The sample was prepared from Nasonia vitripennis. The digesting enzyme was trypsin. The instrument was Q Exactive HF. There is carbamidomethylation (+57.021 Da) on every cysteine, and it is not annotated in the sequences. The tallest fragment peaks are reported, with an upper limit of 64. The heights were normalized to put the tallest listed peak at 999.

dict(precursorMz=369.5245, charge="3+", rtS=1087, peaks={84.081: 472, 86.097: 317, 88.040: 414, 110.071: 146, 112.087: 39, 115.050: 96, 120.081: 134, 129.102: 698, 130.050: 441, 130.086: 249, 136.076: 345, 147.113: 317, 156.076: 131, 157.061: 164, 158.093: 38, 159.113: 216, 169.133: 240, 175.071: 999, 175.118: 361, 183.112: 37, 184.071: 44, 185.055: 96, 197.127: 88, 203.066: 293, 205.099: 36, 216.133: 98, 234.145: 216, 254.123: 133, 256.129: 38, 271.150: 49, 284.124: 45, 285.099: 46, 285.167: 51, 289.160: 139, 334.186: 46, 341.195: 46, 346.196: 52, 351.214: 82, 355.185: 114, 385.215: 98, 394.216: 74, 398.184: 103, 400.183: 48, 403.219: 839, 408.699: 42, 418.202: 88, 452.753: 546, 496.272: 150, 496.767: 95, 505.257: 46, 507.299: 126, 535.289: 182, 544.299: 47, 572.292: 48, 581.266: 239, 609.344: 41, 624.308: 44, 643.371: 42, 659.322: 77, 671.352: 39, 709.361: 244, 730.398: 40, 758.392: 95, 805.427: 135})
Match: DSVNRPGFSK
Probability correct: 99%
Elemental formula: C47H75N15O16
Monoisotopic mass: 1105.5516 Da
Error: +0.0 ppm
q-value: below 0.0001
Source protein: Ferritin (100116376, A0A7M6UVZ8)
Species: Nasonia vitripennis
Observed mass: 1105.552 Da
Order not shown by the fragments: P6-F8
Matched peaks: 84.081 immonium K-NH3; 88.040 a1; 112.087 immonium R-NH3; 120.081 immonium F; 129.102 y1-H2O; 130.086 y1-NH3; 147.113 y1; 175.071 a2; 185.055 b2-H2O; 203.066 b2; 205.099 internal-GF; 216.133 y2-H2O; 234.145 y2; 271.150 internal-NR; 284.124 b3-H2O; 346.196 y6(2+); 394.216 y7-H2O(2+); 403.219 y7(2+); 452.753 y8(2+); 496.272 y9(2+); 535.289 y5; 805.427 y7